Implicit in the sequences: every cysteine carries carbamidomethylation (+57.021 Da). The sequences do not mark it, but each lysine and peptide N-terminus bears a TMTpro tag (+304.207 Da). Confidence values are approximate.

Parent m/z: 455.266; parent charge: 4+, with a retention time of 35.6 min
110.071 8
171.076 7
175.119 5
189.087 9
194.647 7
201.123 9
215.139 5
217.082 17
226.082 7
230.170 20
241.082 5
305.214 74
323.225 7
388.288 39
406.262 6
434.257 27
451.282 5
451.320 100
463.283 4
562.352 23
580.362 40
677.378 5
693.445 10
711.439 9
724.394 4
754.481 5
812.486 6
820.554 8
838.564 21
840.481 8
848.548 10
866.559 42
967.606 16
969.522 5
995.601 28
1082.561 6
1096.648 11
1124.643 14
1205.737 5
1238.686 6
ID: EKEENEK (prob. 0.99)
Elemental formula: C60[13C]21H135N13[15N]6O26
Share of listed intensity explained: 66%
Cleavages seen: 6 of 6
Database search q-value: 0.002
Protein: Proteasome subunit alpha type-7 (Psma7, Q9Z2U0)
Organism: Mus musculus
Stretches of unproven order: none
Peak identities: 305.214 [whole tag]; 406.262 [a1]; 434.257 [b1]; 451.320 [y1]; 562.352 [y2-H2O]; 580.362 [y2]; 677.378 [y3-NH3]; 838.564 [a2]; 848.548 [b2-H2O]; 866.559 [b2]; 967.606 [a3]; 995.601 [b3]; 1096.648 [a4]; 1124.643 [b4]; 1238.686 [b5]

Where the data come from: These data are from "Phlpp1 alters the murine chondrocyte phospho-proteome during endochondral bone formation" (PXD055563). The sample is from Mus musculus. Sample details: material: chondrocytes; extract: total protein (unenriched); fraction: 09. Digestion of the proteins employed trypsin. Which instrument? Orbitrap Fusion Lumos.